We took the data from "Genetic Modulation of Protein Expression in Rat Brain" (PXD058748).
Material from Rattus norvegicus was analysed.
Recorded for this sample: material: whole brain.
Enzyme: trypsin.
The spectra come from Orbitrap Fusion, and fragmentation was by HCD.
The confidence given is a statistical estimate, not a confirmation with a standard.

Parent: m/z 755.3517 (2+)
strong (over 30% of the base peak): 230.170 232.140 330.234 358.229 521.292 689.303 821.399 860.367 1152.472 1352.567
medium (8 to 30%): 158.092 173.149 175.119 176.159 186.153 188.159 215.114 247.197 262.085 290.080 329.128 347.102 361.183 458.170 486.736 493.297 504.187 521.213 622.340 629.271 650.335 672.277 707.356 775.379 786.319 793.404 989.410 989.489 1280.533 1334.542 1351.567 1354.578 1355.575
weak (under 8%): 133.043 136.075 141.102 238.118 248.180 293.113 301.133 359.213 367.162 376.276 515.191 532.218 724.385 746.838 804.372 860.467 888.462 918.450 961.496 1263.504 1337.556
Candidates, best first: {"(+229.16)-QYEGNPAC(+57.02)EGR": "confident, 99%"}
Elemental formula: C59[13C]4H97N18[15N]O22S
Calculated monoisotopic mass: 1508.6881 Da
Explained intensity: 74%
Bonds covered: 10 of 10
Assignments:
| m/z | ion |
|---|---|
| 175.119 | y1 |
| 232.140 | y2 |
| 361.183 | y3 |
| 521.213 | y4 |
| 689.303 | y6 |
| 860.367 | y8 |
| 989.410 | y9 |
| 1152.472 | y10 |
| 358.229 | b1 |
| 521.292 | b2 |
| 650.335 | b3 |
| 707.356 | b4 |
| 821.399 | b5 |
| 918.450 | b6 |
| 989.489 | b7 |
| 158.092 | y1-NH3 |
| 215.114 | y2-NH3 |
| 504.187 | y4-NH3 |
| 672.277 | y6-NH3 |
| 786.319 | y7-NH3 |
| 804.372 | b5-NH3 |
| 330.234 | a1 |
| 493.297 | a2 |
| 622.340 | a3 |
| 793.404 | a5 |
| 961.496 | a7 |
| 746.838 | precursor-NH3++ |
| 262.085 | internal-C(+57.02)E-CO |
| 290.080 | internal-C(+57.02)E |
| 293.113 | internal-YE |
| 329.128 | internal-PAC(+57.02) |
| 347.102 | internal-C(+57.02)EG |
| 458.170 | internal-PAC(+57.02)E |
| 515.191 | internal-PAC(+57.02)EG |
| 133.043 | imm(C(cam)) |
| 136.075 | imm(Y) |
| 230.170 | intact tag |